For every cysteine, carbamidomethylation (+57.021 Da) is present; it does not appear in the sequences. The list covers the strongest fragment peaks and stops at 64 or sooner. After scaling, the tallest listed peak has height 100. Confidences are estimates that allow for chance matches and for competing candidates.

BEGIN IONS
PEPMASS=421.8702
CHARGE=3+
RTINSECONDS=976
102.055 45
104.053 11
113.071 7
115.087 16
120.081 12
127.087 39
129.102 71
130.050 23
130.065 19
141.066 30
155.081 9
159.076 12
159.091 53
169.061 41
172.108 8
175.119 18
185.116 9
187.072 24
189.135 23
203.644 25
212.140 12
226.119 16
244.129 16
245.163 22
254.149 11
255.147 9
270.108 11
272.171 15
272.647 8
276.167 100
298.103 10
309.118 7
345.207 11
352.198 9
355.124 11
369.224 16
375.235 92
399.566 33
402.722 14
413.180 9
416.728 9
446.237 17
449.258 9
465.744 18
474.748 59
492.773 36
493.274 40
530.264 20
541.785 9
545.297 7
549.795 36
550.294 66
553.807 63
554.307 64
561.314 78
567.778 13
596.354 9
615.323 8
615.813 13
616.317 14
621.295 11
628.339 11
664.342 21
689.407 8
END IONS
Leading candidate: EGEGSDKWVSR(+14.02) 0.99
Elemental formula: C53H82N16O20; Precursor error: -0.3 ppm; Bond coverage: 10 of 10; From protein: Thyroid hormone receptor-associated protein 3 (THRAP3, Q9Y2W1); Protein's organism: Homo sapiens; Precursor neutral mass: 1262.589 Da
Labelled peaks: [(102.055, "a1"), (159.076, "a2"), (159.091, "immonium W"), (169.061, "b2-18"), (172.108, "y1-17"), (187.072, "b2"), (189.135, "y1"), (244.129, "int DK"), (272.647, "y4-17^2"), (276.167, "y2"), (298.103, "b3-18"), (345.207, "y5^2"), (355.124, "b4-18"), (375.235, "y3"), (402.722, "y6^2"), (446.237, "y7^2"), (465.744, "y8-18^2"), (474.748, "y8^2"), (530.264, "y9-18^2"), (561.314, "y4"), (567.778, "y10^2"), (689.407, "y5")]

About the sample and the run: Derived from Homo sapiens. Digestion was done with trypsin. Fragmentation mode: HCD.